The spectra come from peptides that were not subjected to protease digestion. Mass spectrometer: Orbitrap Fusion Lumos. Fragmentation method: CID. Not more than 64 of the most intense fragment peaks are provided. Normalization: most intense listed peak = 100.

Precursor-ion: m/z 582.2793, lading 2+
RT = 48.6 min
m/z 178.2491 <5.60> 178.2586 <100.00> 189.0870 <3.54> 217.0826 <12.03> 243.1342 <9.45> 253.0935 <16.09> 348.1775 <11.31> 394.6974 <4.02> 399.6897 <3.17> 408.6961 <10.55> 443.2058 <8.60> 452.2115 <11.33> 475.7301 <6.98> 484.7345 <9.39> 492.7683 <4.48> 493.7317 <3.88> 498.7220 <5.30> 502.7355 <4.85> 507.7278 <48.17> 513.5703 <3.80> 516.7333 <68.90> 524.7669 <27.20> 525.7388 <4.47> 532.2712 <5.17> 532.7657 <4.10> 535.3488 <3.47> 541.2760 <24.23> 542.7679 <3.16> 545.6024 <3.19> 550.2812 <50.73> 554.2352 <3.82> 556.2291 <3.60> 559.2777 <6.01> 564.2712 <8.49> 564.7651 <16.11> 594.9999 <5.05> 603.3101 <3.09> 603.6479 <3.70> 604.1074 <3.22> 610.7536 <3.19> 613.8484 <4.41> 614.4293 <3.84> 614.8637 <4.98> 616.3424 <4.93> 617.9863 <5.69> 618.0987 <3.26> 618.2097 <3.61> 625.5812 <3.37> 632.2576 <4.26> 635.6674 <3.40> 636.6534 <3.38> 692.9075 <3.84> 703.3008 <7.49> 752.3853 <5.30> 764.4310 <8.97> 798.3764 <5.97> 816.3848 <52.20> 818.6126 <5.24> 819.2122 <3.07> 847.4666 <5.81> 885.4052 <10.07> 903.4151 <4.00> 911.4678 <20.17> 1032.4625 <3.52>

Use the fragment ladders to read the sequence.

Precursor m/z 582.2793, charge 2+, neutral mass 1162.544 Da.

The y series goes from the C-terminus, and its starting value is water plus a proton (19.018):
y(n) 348.1775: +329.1597 = a stretch of undetermined residues
y(n) 764.4310: +416.2535 = a stretch of undetermined residues
y(n) 911.4678: +147.0368 = M(+15.99)
The last y ion falls 252.08 short of MH+, which corresponds to a gap consistent with D + H

b-ion series, N-terminus onward, starting at 1.007 (a proton):
b2 253.0935: +252.0862 = a gap consistent with D + H
b4 556.2291: +303.1356 = a gap consistent with M(+15.99) + R
b5 703.3008: +147.0717 = F
b6 816.3848: +113.0840 = L/I
b7 903.4151: +87.0303 = S
b8 1032.4625: +129.0474 = E
Gap between the last b ion and the whole peptide (MH+, less water): 113.08 = L/I

b 556.2291 plus y 764.4310 differs from the neutral mass plus two protons by 156.10 = R

Sequence with mass gaps: [gap 252.0862]M(+15.99)RFLSEL. I and L are not distinguished.

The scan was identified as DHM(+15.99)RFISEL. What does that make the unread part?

252.0862: DH, 252.086 by calculation
Calculated mass 1162.544 Da; observed 1162.544 Da.

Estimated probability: 99%
Peak identities:
- y3 +SEL, 348.1775
- y6 +RFI, 764.4310
- y7 +M(+15.99), 911.4678
- y8 2+ +H, 524.7669
- b2 +DH, 253.0935
- b4 +M(+15.99)R, 556.2291
- b5 +F, 703.3008
- b6 +I, 816.3848
- b6 2+, 408.6961
- b7 +S, 903.4151
- b7 2+, 452.2115
- b8 +E, 1032.4625
- b8 2+, 516.7333
- y2-H2O, 243.1342
- y7-CH4SO, 847.4666
- y8-CH4SO 2+, 492.7683
- b6-CH4SO, 752.3853
- b6-H2O, 798.3764
- b6-H2O 2+, 399.6897
- b7-H2O, 885.4052
- b7-H2O 2+, 443.2058
- b8-H2O 2+, 507.7278
- precursor-CH4SO 2+, 550.2812
- int. SE-CO, 189.0870
- int. SE, 217.0826